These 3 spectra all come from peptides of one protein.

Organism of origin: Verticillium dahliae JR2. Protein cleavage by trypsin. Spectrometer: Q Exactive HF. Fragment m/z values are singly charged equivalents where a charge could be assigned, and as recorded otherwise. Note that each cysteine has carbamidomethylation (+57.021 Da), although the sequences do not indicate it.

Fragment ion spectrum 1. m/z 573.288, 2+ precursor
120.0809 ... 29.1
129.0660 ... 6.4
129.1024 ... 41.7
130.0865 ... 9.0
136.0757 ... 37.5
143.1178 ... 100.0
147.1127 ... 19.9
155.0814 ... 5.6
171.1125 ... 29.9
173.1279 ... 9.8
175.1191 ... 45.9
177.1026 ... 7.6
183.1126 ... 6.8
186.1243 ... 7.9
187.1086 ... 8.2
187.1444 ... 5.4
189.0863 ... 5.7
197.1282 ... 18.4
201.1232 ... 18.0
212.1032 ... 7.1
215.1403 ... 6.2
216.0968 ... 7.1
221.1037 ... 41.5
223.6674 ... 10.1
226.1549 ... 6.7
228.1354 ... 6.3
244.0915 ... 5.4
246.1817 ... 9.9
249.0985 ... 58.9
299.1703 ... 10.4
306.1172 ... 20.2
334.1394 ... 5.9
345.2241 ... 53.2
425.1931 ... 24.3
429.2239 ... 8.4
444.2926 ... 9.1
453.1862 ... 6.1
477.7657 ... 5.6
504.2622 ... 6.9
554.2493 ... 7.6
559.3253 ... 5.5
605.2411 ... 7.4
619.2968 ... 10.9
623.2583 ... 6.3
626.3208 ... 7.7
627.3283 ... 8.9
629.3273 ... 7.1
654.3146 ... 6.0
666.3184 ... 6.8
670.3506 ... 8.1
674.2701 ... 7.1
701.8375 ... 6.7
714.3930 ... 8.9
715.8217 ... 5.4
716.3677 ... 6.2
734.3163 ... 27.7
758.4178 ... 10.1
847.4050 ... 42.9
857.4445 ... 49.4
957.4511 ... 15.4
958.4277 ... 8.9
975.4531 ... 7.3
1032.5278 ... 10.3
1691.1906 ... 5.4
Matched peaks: 129.1024 (y1-H2O), 130.0865 (y1-NH3), 143.1178 (a2), 147.1127 (y1), 171.1125 (b2), 246.1817 (y2), 299.1703 (b3), 504.2622 (y4), 619.2968 (y5), 734.3163 (y6), 847.4050 (y7), 957.4511 (y8-H2O), 958.4277 (y8-NH3), 975.4531 (y8)
Suggested sequence: GLQIDDEEVK (99%)

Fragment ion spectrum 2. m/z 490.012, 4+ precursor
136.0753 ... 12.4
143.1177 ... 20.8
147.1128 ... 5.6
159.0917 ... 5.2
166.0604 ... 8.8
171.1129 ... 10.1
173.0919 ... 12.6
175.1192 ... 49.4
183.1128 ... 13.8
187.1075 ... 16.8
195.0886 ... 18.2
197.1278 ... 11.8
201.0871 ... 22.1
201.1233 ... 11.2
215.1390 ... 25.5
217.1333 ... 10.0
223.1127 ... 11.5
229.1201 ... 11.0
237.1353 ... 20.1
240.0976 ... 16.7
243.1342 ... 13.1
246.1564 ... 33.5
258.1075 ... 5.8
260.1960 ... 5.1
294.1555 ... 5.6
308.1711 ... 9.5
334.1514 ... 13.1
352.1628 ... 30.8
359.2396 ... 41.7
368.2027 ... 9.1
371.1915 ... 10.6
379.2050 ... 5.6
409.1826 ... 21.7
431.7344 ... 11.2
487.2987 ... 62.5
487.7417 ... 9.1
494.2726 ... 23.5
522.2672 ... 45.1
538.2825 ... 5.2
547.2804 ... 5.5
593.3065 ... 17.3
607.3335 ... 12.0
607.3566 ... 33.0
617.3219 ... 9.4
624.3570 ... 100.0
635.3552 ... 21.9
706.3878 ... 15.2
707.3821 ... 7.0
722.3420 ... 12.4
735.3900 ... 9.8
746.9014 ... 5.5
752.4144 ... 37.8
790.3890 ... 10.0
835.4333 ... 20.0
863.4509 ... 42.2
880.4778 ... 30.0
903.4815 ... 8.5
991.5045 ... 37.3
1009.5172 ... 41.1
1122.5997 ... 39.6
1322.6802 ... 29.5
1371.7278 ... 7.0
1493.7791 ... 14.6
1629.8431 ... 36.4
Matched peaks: 143.1177 (int. GI-CO), 171.1129 (int. GI), 173.0919 (int. AE-CO), 175.1192 (y1), 195.0886 (int. HG), 201.0871 (int. AE), 201.1233 (a2), 215.1390 (int. EL-CO), 229.1201 (b2), 237.1353 (int. VH), 240.0976 (int. EQ-H2O), 243.1342 (int. EL), 246.1564 (y2), 258.1075 (int. EQ), 294.1555 (int. VHG), 308.1711 (int. HGI), 352.1628 (int. DVH), 359.2396 (y3), 368.2027 (y6-NH3^2), 371.1915 (int. LEQ), 409.1826 (int. DVHG), 487.2987 (y4), 494.2726 (a5), 522.2672 (b5), 607.3335 (y5-NH3), 607.3566 (a6), 617.3219 (y10-H2O^2), 624.3570 (y5), 635.3552 (b6), 706.3878 (b7), 735.3900 (y6-NH3), 746.9014 (y13^2), 752.4144 (y6), 835.4333 (b8), 863.4509 (y7-NH3), 880.4778 (y7), 991.5045 (y8-H2O), 1009.5172 (y8), 1122.5997 (y9), 1322.6802 (y11), 1629.8431 (y14)
Suggested sequence: LDVHGIAELEQQHQIAR (99%)

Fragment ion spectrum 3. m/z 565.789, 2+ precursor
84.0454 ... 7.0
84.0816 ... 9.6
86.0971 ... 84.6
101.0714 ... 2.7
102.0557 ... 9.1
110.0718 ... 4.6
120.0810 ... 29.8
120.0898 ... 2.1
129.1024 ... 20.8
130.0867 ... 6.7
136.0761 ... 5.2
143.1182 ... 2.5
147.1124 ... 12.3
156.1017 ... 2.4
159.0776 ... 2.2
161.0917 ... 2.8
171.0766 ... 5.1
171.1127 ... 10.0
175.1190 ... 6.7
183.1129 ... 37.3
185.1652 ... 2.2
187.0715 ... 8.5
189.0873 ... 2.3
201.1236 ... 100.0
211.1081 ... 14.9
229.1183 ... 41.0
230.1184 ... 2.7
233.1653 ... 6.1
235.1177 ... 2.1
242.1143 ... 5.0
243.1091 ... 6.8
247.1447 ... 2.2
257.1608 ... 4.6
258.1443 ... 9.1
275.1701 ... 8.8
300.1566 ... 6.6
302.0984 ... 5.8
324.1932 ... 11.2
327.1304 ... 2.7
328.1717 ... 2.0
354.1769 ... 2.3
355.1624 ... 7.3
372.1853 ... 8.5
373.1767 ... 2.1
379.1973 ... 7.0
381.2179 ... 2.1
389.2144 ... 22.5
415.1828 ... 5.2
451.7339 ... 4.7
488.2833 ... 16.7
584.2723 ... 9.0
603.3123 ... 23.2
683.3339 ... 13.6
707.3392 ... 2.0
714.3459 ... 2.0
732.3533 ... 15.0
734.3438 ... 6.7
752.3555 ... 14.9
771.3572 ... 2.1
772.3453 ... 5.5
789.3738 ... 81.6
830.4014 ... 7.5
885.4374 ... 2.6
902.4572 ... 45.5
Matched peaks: 84.0454 (Imm-E-H2O), 84.0816 (Imm-K-NH3), 86.0971 (Imm-L/I), 101.0714 (Imm-Q), 102.0557 (a1), 129.1024 (y1-H2O), 130.0867 (y1-NH3), 143.1182 (int. LG-CO), 147.1124 (y1), 159.0776 (int. GE-CO), 171.1127 (int. LG), 187.0715 (int. GE), 201.1236 (a2), 211.1081 (b2-H2O), 229.1183 (b2), 243.1091 (int. NQ), 257.1608 (y2-H2O), 258.1443 (y2-NH3), 275.1701 (y2), 300.1566 (int. LGE), 302.0984 (int. GED), 324.1932 (b3-H2O), 372.1853 (y3-NH3), 389.2144 (y3), 415.1828 (int. LGED), 451.7339 (y8^2), 488.2833 (y4), 603.3123 (y5), 714.3459 (y6-H2O), 732.3533 (y6), 771.3572 (y7-H2O), 772.3453 (y7-NH3), 789.3738 (y7), 885.4374 (y8-NH3), 902.4572 (y8)
Suggested sequence: EVLGEDVNQK (99%)

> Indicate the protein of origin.
Alanine--tRNA ligase (ALA1, A0A2J8DPF8).

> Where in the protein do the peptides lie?
GLQIDDEEVK (438-447), LDVHGIAELEQQHQIAR (470-486), EVLGEDVNQK (612-621).

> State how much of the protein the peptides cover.
The protein has 956 residues and they cover 37 of them (4%).